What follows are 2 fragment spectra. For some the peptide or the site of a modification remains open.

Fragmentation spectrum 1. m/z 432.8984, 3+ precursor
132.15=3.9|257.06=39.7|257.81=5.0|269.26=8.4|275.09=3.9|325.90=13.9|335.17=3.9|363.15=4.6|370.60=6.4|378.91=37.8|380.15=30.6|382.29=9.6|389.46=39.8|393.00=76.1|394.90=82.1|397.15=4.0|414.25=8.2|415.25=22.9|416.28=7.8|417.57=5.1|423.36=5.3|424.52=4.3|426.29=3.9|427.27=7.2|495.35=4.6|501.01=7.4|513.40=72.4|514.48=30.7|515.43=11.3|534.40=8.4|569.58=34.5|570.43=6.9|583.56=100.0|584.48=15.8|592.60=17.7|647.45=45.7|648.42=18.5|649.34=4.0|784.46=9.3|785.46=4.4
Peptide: unassigned

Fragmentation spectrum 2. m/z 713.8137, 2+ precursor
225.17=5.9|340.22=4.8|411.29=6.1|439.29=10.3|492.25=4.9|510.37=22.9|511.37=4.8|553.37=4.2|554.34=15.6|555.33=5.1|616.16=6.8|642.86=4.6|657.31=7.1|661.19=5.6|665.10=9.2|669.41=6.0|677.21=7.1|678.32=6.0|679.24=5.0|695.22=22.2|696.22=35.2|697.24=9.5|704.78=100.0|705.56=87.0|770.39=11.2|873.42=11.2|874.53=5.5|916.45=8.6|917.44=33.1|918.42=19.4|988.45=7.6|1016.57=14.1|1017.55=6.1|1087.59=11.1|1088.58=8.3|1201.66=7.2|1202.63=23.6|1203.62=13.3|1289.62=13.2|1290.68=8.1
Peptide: HSDAVFTDN(deam)YTR
Certainty: confident, 98%
Protein: VIP peptides (VIP, P01282); Protein positions: 125-136; Organism: Homo sapiens
Matched peaks: 704.78 = p-H2O++ | 917.44 = y7+ | 1202.63 = y10+ | 510.37 = b5+ | 918.42 = y7+ isotope | 554.34 = y4+ | 1016.57 = y8+ | 1203.62 = y10+ isotope | 1289.62 = y11+ | 873.42 = b8+ | 770.39 = y6+ | 1087.59 = y9+ | 439.29 = y3+ | 1088.58 = y9+ isotope | 1290.68 = y11+ isotope | 988.45 = b9+ | 657.31 = b6+ | 1017.55 = y8+ isotope | 411.29 = b4+ | 669.41 = y5+ | 225.17 = b2+ | 874.53 = b8+ isotope | 555.33 = y4+ isotope | 492.25 = b5-H2O+ | 511.37 = b5+ isotope | 340.22 = b3+

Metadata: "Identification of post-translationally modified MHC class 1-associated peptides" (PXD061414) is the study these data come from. The sample was sourced from Homo sapiens. W6/32 pan-class I immunoprecipitation, acetic acid elution, C18 STAGE-tip or PHEA HILIC cleanup, Fischer esterification, Fe-NTA IMAC phosphopeptide enrichment with ascorbic acid elution; nanoLC on Orbitrap Fusion with CAD/HCD/ETD data-dependent fragmentation. Experimental condition: extract: MHC class I peptides, Fe-NTA IMAC phosphopeptide enrichment. Enzyme used for proteolysis: trypsin. Instrument for these spectra: Orbitrap Fusion. Expect fragment mass errors of up to 0.5 m/z.